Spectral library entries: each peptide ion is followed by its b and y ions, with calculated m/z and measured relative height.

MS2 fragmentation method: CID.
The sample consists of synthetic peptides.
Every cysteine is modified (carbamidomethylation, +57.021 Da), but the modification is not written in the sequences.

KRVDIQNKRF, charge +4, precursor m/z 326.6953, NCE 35
(128.762,31) "b_3^3"
(143.105,31) "b_2^2"
(150.766,2) "y_3^3"
(161.597,5) "y_2^2"
(166.086,128) "y_1"
(167.104,7) "b_4^3"
(188.780,3) "y_4^3"
(225.645,120) "y_3^2"
(231.466,21) "y_5^3"
(250.153,64) "b_4^2"
(269.161,60) "y_6^3"
(282.666,98) "y_4^2"
(285.203,4) "b_2"
(306.695,316) "b_5^2"
(322.187,385) "y_2"
(328.198,16) "b_8^3"
(340.526,140) "y_8^3"
(346.696,109) "y_5^2"
(370.724,12) "b_6^2"
(384.272,6) "b_3"
(392.560,999) "y_9^3"
(403.238,940) "y_6^2"
(427.746,19) "b_7^2"
(450.282,104) "y_3"
(460.751,345) "y_7^2"
(499.299,16) "b_4"
(510.285,362) "y_8^2"
(564.325,90) "y_4"
(612.383,23) "b_5"
(692.384,6) "y_5"

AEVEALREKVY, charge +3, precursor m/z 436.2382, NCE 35
(182.081,18) "y_1"
(201.087,301) "b_2"
(205.126,1) "y_3^2"
(281.150,12) "y_2"
(300.155,31) "b_3"
(404.240,20) "y_6^2"
(409.245,9) "y_3"
(429.198,1) "b_4"
(439.758,22) "y_7^2"
(449.735,4) "b_8^2"
(513.783,3) "b_9^2"
(538.287,5) "y_4"
(553.814,999) "y_9^2"
(563.317,26) "b_10^2"
(613.319,1) "b_6"
(618.335,117) "y_10^2"
(694.388,2) "y_5"
(769.420,1) "b_7"
(807.472,1) "y_6"
(878.509,3) "y_7"
(898.463,1) "b_8"
(1007.552,1) "y_8"
(1026.558,1) "b_9"

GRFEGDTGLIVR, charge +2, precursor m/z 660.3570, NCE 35
(214.130,140) "b_2"
(274.187,198) "y_2"
(361.198,84) "b_3"
(382.172,11) "b_7^2"
(387.229,165) "y_7^2"
(387.271,165) "y_3"
(410.683,27) "b_8^2"
(467.225,128) "b_9^2"
(480.261,16) "y_9^2"
(490.241,768) "b_4"
(500.355,99) "y_4"
(523.767,30) "b_10^2"
(547.262,132) "b_5"
(557.377,275) "y_5"
(573.301,29) "b_11^2"
(631.846,56) "y_11^2"
(662.289,48) "b_6"
(763.337,51) "b_7"
(773.452,128) "y_7"
(820.358,122) "b_8"
(830.473,999) "y_8"
(933.442,414) "b_9"
(959.516,319) "y_9"
(1046.526,417) "b_10"
(1106.584,537) "y_10"
(1145.595,419) "b_11"

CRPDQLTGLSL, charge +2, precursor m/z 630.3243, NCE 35
(219.134,189) "y_2"
(317.139,65) "b_2"
(329.142,5) "b_5^2"
(332.218,20) "y_3"
(389.239,41) "y_4"
(414.192,3) "b_3"
(436.208,23) "b_7^2"
(464.719,92) "b_8^2"
(490.287,134) "y_5"
(521.261,737) "b_9^2"
(529.219,48) "b_4"
(550.309,5) "y_10^2"
(564.777,999) "b_10^2"
(603.371,71) "y_6"
(657.277,60) "b_5"
(731.430,19) "y_7"
(770.361,169) "b_6"
(846.457,1) "y_8"
(871.409,167) "b_7"
(928.431,108) "b_8"
(943.509,83) "y_9"
(1041.515,434) "b_9"
(1128.547,9) "b_10"

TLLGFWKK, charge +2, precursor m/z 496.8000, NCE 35
(147.113,15) "y_1"
(215.139,287) "b_2"
(275.208,15) "y_2"
(304.681,3) "y_4^2"
(328.223,39) "b_3"
(333.192,6) "y_5^2"
(385.245,11) "b_4"
(389.734,394) "y_6^2"
(423.747,2) "b_7^2"
(446.276,111) "y_7^2"
(461.287,49) "y_3"
(532.313,14) "b_5"
(608.355,63) "y_4"
(665.377,525) "y_5"
(718.392,40) "b_6"
(778.461,999) "y_6"
(846.487,41) "b_7"
(891.545,8) "y_7"

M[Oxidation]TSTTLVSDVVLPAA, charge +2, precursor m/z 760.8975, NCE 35
(249.090,1) "b_2"
(258.145,373) "y_3"
(336.122,3) "b_3"
(371.229,223) "y_4"
(437.170,6) "b_4"
(470.297,32) "y_5"
(538.218,6) "b_5"
(569.366,30) "y_6"
(651.302,73) "b_6"
(684.393,50) "y_7"
(750.370,112) "b_7"
(771.425,85) "y_8"
(837.402,28) "b_8"
(870.493,88) "y_9"
(952.429,48) "b_9"
(983.577,11) "y_10"
(1051.498,67) "b_10"
(1084.625,10) "y_11"
(1150.566,400) "b_11"
(1185.672,3) "y_12"
(1263.650,999) "b_12"
(1272.705,1) "y_13"
(1360.703,2) "b_13"
(1373.752,1) "y_14"

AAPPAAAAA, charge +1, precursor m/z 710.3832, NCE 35
(232.129,1) "y_3"
(240.134,1) "b_3"
(303.166,1) "y_4"
(337.187,15) "b_4"
(374.203,1) "y_5"
(408.224,24) "b_5"
(471.256,10) "y_6"
(479.261,91) "b_6"
(550.298,231) "b_7"
(568.309,999) "y_7"
(621.336,441) "b_8"
(639.346,2) "y_8"

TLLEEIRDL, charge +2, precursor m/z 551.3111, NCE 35
(215.139,430) "b_2"
(247.129,124) "y_2"
(328.223,203) "b_3"
(403.230,267) "y_3"
(428.250,48) "b_7^2"
(444.245,431) "y_7^2"
(457.266,168) "b_4"
(485.764,249) "b_8^2"
(500.787,25) "y_8^2"
(516.314,261) "y_4"
(586.308,110) "b_5"
(645.357,378) "y_5"
(699.392,128) "b_6"
(774.399,567) "y_6"
(855.493,227) "b_7"
(887.483,999) "y_7"
(970.520,98) "b_8"
(1000.567,3) "y_8"

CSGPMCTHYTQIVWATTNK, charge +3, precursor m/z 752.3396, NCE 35
(232.129,8) "y_4^2"
(248.070,47) "b_2"
(261.156,29) "y_2"
(305.091,39) "b_3"
(360.687,19) "y_6^2"
(362.203,34) "y_3"
(402.144,21) "b_4"
(410.222,28) "y_7^2"
(463.251,103) "y_4"
(466.165,71) "b_8^2"
(533.185,59) "b_5"
(534.288,142) "y_5"
(547.696,37) "b_9^2"
(581.317,48) "y_10^2"
(598.220,55) "b_10^2"
(662.249,159) "b_11^2"
(693.215,83) "b_6"
(718.791,196) "b_12^2"
(720.367,868) "y_6"
(731.378,320) "y_12^2"
(768.326,196) "b_13^2"
(781.902,51) "y_13^2"
(794.263,19) "b_7"
(819.436,320) "y_7"
(861.365,175) "b_14^2"
(861.917,175) "y_14^2"
(896.884,274) "b_15^2"
(927.437,74) "y_15^2"
(931.322,39) "b_8"
(932.520,220) "y_8"
(947.408,115) "b_16^2"
(975.964,571) "y_16^2"
(1004.474,999) "y_17^2"
(1047.990,70) "y_18^2"
(1054.953,40) "b_18^2"
(1060.579,87) "y_9"
(1094.385,39) "b_9"
(1161.626,59) "y_10"
(1195.433,9) "b_10"
(1323.491,14) "b_11"
(1324.690,29) "y_11"
(1436.576,8) "b_12"
(1535.644,3) "b_13"
(1562.796,1) "y_13"

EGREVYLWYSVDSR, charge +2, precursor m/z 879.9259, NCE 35
(262.151,386) "y_2"
(343.172,35) "b_3"
(377.178,16) "y_3"
(424.219,4) "b_7^2"
(472.215,36) "b_4"
(476.246,9) "y_4"
(513.256,3) "y_8^2"
(517.259,12) "b_8^2"
(563.278,66) "y_5"
(571.283,19) "b_5"
(598.790,3) "b_9^2"
(642.306,11) "b_10^2"
(644.322,4) "y_10^2"
(726.342,108) "y_6"
(734.347,42) "b_6"
(749.354,25) "b_12^2"
(847.431,108) "b_7"
(912.421,144) "y_7"
(1025.505,98) "y_8"
(1033.510,95) "b_8"
(1188.568,119) "y_9"
(1196.573,58) "b_9"
(1283.605,25) "b_10"
(1287.637,59) "y_10"
(1382.674,35) "b_11"
(1416.679,73) "y_11"
(1497.701,999) "b_12"
(1572.781,1) "y_12"
(1584.733,24) "b_13"
(1629.802,1) "y_13"

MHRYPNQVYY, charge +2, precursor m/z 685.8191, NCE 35
(269.107,47) "b_2"
(343.166,3) "b_5^2"
(345.145,96) "y_2"
(400.187,4) "b_6^2"
(425.208,50) "b_3"
(444.213,12) "y_3"
(464.216,93) "b_7^2"
(513.751,552) "b_8^2"
(572.271,8) "y_4"
(588.271,82) "b_4"
(595.282,999) "b_9^2"
(620.299,55) "y_9^2"
(685.324,1) "b_5"
(686.314,1) "y_5"
(783.367,46) "y_6"
(799.367,21) "b_6"
(927.425,59) "b_7"
(946.430,58) "y_7"
(1026.494,199) "b_8"
(1102.532,97) "y_8"
(1189.557,3) "b_9"
(1239.591,8) "y_9"